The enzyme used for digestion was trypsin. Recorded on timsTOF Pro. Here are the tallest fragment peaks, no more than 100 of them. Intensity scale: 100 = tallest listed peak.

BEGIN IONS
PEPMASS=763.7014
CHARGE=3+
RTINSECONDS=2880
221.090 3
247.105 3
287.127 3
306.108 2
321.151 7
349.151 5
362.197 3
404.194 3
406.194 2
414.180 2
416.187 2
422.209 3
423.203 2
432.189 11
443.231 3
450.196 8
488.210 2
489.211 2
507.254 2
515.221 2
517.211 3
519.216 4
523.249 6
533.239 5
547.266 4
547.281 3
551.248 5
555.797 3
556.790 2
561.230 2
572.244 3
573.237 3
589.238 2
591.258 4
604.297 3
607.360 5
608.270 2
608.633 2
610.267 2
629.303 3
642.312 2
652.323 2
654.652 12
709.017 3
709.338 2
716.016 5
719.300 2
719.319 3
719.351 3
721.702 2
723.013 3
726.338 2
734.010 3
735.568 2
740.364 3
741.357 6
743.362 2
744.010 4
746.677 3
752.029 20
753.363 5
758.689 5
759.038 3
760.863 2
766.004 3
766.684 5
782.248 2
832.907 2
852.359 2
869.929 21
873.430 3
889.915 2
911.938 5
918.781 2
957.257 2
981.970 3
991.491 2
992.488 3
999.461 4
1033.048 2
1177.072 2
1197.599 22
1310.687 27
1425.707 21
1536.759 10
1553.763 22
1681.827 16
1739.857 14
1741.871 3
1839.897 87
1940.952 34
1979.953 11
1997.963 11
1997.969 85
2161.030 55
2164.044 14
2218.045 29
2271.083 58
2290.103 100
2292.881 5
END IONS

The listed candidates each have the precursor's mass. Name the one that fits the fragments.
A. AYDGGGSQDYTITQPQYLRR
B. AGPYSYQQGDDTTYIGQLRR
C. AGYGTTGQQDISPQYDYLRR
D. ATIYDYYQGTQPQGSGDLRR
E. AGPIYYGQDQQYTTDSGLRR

It is C, AGYGTTGQQDISPQYDYLRR.

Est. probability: 99%
Ions assigned: 221.090 [GY internal] | 349.151 [b4] | 432.189 [b5-H2O] | 443.231 [y6^2+] | 450.196 [b5] | 507.254 [y7^2+] | 523.249 [a6] | 533.239 [b6-H2O] | 547.281 [y8-NH3^2+] | 551.248 [b6] | 555.797 [y8^2+] | 607.360 [y4] | 608.270 [b7] | 719.300 [b8-NH3] | 832.907 [y13-NH3^2+] | 869.929 [y14^2+] | 911.938 [y15-NH3^2+] | 1197.599 [y9] | 1310.687 [y10] | 1425.707 [y11] | 1536.759 [y12-NH3] | 1553.763 [y12] | 1681.827 [y13] | 1839.897 [y15] | 1940.952 [y16] | 1979.953 [y17-H2O] | 1997.969 [y17] | 2161.030 [y18] | 2218.045 [y19]